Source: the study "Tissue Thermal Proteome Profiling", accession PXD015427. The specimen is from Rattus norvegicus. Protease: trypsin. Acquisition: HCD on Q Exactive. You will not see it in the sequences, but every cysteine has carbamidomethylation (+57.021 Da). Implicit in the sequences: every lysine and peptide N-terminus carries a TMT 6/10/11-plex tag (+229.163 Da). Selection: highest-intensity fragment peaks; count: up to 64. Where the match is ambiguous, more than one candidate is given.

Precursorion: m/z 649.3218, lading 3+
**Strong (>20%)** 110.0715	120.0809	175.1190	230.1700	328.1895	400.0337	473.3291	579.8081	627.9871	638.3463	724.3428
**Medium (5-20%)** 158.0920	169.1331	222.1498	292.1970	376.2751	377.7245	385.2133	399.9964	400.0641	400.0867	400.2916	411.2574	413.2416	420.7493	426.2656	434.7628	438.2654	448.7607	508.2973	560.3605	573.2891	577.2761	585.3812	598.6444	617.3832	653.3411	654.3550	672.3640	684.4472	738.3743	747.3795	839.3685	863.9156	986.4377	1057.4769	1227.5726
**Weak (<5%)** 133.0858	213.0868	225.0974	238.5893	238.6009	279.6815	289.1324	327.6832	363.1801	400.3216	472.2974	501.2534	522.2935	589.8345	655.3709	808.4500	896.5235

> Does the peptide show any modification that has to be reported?
Yes. Modification entry: oxidation on M13.

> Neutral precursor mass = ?
It comes to 1944.944 Da, via (m/z − 1.00728) × 3.

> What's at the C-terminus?
R = arginine.

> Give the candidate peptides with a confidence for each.
GRPDVAAFDFTSM[Oxidation]MR
Chance of being right: 90%
Other contenders: GRPDVAAFDFTSMM[Oxidation]R, 5%
Too few site-determining ions to place the modification firmly.

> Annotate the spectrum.
b4 2+ at 328.1895, precursor-CH4SO 3+ at 627.9871, b9 2+ at 579.8081, F immonium at 120.0809, y1 at 175.1190, whole tag at 230.1700, y6-CH4SO at 724.3428, b4-NH3 at 638.3463, y7-CH4SO at 839.3685, b6 2+ at 413.2416, b7 2+ at 448.7607, b10 2+ at 653.3411, y5-CH4SO at 577.2761, b2 2+ at 222.1498, b12 2+ at 747.3795, y9-CH4SO at 1057.4769, y1-NH3 at 158.0920, y8-CH4SO at 986.4377, b5 2+ at 377.7245, b2-NH3 at 426.2656, b12-H2O 2+ at 738.3743, b8 2+ at 522.2935, y2-NH3 at 289.1324, b6-NH3 at 808.4500, b4 at 655.3709

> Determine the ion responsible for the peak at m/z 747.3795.
Assignment for m/z 747.3795: b12 2+, i.e. the first 12 residues (GRPDVAAFDFTS), charge 2+.

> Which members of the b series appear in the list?
b2, b4, b5, b6, b7, b8, b9, b10 and b12.

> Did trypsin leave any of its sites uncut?
None were missed.